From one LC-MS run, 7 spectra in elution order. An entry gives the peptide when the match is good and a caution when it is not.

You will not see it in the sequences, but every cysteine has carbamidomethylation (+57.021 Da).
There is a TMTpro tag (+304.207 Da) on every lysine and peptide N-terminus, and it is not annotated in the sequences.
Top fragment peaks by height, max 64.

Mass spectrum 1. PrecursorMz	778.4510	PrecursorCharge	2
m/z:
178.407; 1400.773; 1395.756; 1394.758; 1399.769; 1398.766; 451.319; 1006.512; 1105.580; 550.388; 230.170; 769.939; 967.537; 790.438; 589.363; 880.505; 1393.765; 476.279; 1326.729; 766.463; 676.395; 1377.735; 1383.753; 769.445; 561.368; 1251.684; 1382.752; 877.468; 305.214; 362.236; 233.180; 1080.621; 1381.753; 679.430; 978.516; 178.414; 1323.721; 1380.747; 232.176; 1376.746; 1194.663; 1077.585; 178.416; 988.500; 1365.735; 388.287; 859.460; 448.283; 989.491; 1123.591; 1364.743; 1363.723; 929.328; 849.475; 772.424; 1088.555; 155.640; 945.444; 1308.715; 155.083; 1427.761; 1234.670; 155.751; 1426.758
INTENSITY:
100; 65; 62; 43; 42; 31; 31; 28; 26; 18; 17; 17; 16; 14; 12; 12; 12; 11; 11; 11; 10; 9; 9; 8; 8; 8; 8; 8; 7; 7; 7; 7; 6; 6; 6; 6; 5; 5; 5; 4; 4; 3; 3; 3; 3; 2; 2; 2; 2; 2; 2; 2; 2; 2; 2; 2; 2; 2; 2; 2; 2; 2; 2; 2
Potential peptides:
* GNLSNSEVK	99%
Protein match: Tumor necrosis factor alpha-induced protein 2 (TNFAIP2, Q03169); Protein positions: 620-628
Labelled peaks: 305.214 is whole tag, 362.236 is b1, 448.283 is a2, 451.319 is y1, 476.279 is b2, 550.388 is y2, 561.368 is a3, 589.363 is b3, 676.395 is b4, 679.430 is y3, 766.463 is y4, 769.445 is prec-H2O++, 769.939 is prec-NH3++, 772.424 is b5-H2O, 790.438 is b5, 849.475 is a6, 859.460 is b6-H2O, 877.468 is b6, 880.505 is y5, 967.537 is y6, 978.516 is a7, 988.500 is b7-H2O, 989.491 is b7-NH3, 1006.512 is b7, 1077.585 is a8, 1080.621 is y7, 1088.555 is b8-NH3, 1105.580 is b8, 1194.663 is y8

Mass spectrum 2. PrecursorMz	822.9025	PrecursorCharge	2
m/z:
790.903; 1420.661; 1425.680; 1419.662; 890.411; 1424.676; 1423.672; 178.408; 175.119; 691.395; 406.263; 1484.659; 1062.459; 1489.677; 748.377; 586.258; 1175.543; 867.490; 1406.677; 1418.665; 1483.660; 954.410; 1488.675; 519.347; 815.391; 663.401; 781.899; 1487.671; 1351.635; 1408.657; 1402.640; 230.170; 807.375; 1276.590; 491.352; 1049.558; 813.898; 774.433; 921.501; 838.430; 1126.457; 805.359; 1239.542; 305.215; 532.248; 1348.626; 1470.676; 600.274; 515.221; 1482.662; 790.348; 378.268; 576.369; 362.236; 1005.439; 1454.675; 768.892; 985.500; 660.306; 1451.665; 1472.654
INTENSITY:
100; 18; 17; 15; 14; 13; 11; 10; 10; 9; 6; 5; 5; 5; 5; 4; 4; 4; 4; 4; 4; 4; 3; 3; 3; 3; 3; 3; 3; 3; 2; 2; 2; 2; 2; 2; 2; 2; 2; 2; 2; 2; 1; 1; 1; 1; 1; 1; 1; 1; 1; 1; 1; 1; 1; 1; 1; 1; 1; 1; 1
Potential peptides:
* TIGDM[+15.9949]FQNQDR	99%
Protein match: Peptidyl-prolyl cis-trans isomerase FKBP10 (FKBP10, Q96AY3); Protein positions: 546-556
Labelled peaks: 175.119 is y1, 305.215 is whole tag, 378.268 is a1, 406.263 is b1, 491.352 is a2, 515.221 is y4-NH3, 519.347 is b2, 532.248 is y4, 576.369 is b3, 660.306 is y5, 663.401 is a4, 691.395 is b4, 774.433 is b5-CH4SO, 790.348 is y6-NH3, 790.903 is prec-CH4SO++, 807.375 is y6, 813.898 is prec-H2O++, 838.430 is b5, 890.411 is y7-CH4SO, 921.501 is b6-CH4SO, 954.410 is y7, 985.500 is b6, 1005.439 is y8-CH4SO, 1049.558 is b7-CH4SO, 1062.459 is y9-CH4SO, 1126.457 is y9, 1175.543 is y10-CH4SO, 1239.542 is y10, 1470.676 is b10

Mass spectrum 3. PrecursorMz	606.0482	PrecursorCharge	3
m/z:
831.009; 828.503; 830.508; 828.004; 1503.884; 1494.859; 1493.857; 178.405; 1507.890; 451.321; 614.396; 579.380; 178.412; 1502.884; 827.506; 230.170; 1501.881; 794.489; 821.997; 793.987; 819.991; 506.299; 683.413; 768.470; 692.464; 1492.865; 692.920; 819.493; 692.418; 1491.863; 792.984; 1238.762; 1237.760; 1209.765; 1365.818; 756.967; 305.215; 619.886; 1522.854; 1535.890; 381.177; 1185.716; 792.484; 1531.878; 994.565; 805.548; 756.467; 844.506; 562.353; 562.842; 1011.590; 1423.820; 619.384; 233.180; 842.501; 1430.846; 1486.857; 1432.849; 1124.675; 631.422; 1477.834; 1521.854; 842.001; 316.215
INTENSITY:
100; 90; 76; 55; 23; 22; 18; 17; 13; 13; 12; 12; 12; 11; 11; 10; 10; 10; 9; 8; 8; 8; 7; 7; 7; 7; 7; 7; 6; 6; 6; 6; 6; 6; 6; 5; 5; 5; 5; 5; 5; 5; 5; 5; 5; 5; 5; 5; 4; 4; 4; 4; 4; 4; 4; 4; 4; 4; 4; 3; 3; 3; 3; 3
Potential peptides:
* CNKLLQK	75%
* CNKIIQK	10%
Leucine and isoleucine cannot be told apart here.
Labelled peaks, assuming the first: 305.215 is whole tag, 451.321 is y1, 506.299 is b3++, 562.353 is y2-NH3, 562.842 is b4++, 579.380 is y2, 619.384 is b5++, 619.886 is b5++ isotope, 683.413 is b6++, 692.464 is y3, 805.548 is y4, 994.565 is b3-NH3, 1011.590 is b3, 1124.675 is b4, 1209.765 is a5, 1237.760 is b5, 1238.762 is b5 isotope, 1365.818 is b6

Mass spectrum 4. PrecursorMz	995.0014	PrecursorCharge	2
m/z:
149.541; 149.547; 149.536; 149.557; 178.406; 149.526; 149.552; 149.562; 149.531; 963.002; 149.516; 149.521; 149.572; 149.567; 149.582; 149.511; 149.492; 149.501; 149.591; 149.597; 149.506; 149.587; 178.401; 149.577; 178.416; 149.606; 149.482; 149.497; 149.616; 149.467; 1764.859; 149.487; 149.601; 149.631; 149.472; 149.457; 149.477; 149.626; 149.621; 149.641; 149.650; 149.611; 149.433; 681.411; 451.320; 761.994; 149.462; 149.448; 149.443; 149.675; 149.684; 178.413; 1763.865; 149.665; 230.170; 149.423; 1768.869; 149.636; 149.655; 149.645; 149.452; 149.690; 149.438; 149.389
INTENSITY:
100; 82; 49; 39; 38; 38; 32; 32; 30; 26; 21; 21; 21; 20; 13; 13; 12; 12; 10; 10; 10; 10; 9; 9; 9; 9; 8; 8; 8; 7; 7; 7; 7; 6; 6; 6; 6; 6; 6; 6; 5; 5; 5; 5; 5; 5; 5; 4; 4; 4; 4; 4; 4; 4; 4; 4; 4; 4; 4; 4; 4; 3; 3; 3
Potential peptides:
* CFEM[+15.9949]SSFVETK	60%
Labelled peaks: 451.320 is y1, 681.411 is y3, 963.002 is prec-CH4SO++

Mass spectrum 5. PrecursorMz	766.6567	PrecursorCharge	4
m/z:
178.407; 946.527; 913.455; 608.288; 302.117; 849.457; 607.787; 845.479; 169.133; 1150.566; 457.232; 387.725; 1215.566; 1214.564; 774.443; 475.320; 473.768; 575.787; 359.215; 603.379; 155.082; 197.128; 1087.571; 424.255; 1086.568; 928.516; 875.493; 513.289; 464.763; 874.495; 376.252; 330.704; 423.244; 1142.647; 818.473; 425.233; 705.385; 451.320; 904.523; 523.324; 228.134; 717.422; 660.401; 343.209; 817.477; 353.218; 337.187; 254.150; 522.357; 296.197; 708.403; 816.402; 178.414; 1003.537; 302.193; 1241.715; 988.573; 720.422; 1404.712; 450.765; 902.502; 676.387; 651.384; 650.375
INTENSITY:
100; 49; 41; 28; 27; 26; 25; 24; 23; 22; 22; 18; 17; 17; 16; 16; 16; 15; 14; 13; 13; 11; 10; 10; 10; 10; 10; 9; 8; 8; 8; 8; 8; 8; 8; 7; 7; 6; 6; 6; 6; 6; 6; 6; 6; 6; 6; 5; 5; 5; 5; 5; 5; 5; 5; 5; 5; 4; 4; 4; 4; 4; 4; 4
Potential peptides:
* AVQGGGATPVVGAVQGPVPGM[+15.9949]PPM[+15.9949]TQAPR	99%
Protein match: U1 small nuclear ribonucleoprotein A (SNRPA, P09012); Protein positions: 124-152
Labelled peaks: 228.134 is VGA internal, 254.150 is GPV internal, 296.197 is PVV internal, 302.117 is PGM[+15.9949] internal, 343.209 is y3, 353.218 is PVVG internal, 376.252 is b1, 424.255 is PVVGA internal, 425.233 is y8-CH4SO++, 457.232 is y8++, 475.320 is b2, 523.324 is PVVGAV internal, 575.787 is y11-CH4SO++, 603.379 is b3, 607.787 is y11++, 608.288 is y11++ isotope, 660.401 is b4, 717.422 is b5, 774.443 is b6, 816.402 is y7, 845.479 is b7, 849.457 is y8-CH4SO, 913.455 is y8, 928.516 is b8-H2O, 946.527 is b8, 1142.647 is b10, 1150.566 is y11-CH4SO, 1214.564 is y11, 1215.566 is y11 isotope, 1241.715 is b11

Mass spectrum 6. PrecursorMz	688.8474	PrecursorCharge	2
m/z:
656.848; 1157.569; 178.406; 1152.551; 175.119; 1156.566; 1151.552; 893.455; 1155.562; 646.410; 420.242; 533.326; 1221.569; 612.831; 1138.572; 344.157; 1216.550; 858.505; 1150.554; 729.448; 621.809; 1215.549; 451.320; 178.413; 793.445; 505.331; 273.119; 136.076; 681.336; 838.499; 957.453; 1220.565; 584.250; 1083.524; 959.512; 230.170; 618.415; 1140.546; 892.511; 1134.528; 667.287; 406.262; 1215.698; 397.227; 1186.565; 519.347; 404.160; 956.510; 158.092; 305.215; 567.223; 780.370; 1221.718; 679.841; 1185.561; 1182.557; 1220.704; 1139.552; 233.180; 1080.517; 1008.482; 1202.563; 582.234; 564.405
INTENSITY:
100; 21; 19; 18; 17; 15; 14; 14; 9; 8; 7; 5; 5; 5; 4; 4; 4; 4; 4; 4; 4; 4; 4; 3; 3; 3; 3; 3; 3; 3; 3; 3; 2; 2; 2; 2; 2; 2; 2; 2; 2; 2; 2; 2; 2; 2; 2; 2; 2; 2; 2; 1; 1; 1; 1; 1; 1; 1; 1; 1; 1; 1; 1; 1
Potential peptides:
* DILM[+15.9949]YMDR	99%
Protein match: Cullin-3 (CUL3, Q13618); Protein positions: 121-128
Labelled peaks: 136.076 is Imm-Y, 158.092 is y1-NH3, 175.119 is y1, 273.119 is y2-NH3, 305.215 is whole tag, 404.160 is y3-NH3, 420.242 is b1, 505.331 is a2, 533.326 is b2, 567.223 is y4-NH3, 584.250 is y4, 618.415 is a3, 646.410 is b3, 656.848 is prec-CH4SO++, 667.287 is y5-CH4SO, 679.841 is prec-H2O++, 729.448 is b4-CH4SO, 780.370 is y6-CH4SO, 793.445 is b4, 892.511 is b5-CH4SO, 893.455 is y7-CH4SO, 956.510 is b5, 957.453 is y7, 1138.572 is b7-CH4SO

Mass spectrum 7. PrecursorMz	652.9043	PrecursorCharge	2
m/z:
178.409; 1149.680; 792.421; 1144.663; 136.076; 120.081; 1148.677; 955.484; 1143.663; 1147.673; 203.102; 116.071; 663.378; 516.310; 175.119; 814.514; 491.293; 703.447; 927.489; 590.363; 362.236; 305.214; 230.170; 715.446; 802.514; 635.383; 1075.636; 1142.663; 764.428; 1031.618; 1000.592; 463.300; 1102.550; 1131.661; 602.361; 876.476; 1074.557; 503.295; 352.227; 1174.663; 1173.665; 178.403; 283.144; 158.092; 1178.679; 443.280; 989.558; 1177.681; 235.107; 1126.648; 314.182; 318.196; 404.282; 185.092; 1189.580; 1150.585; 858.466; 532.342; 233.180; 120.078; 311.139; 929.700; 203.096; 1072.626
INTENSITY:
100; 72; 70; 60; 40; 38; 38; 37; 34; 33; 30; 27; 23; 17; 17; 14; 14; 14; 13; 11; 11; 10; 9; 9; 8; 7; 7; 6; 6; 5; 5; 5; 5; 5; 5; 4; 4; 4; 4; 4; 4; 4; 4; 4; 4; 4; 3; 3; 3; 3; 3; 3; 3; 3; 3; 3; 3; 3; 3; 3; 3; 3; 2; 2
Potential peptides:
* WVLVTAGVR	90%
Protein match: Separin (ESPL1, Q14674); Protein positions: 1163-1171
Labelled peaks: 158.092 is y1-NH3, 175.119 is y1, 305.214 is whole tag, 314.182 is y3-NH3, 463.300 is a1, 491.293 is b1, 503.295 is y5, 590.363 is b2, 602.361 is y6, 703.447 is b3, 715.446 is y7, 802.514 is b4, 814.514 is y8, 1031.618 is b7

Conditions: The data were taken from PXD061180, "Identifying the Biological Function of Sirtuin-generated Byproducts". This one is from Homo sapiens. Experimental condition: strain: HCT116; material: cell lysate; extract: soluble fraction after 48-58 °C heat gradient; multiplexed treatments: water control, O-acetyl-ADP-ribose, ADP-ribose, nicotinamide, NAD, AMP (1 mM each). The proteins had been digested by trypsin. The instrument was Orbitrap Fusion Lumos, and the fragmentation method was HCD.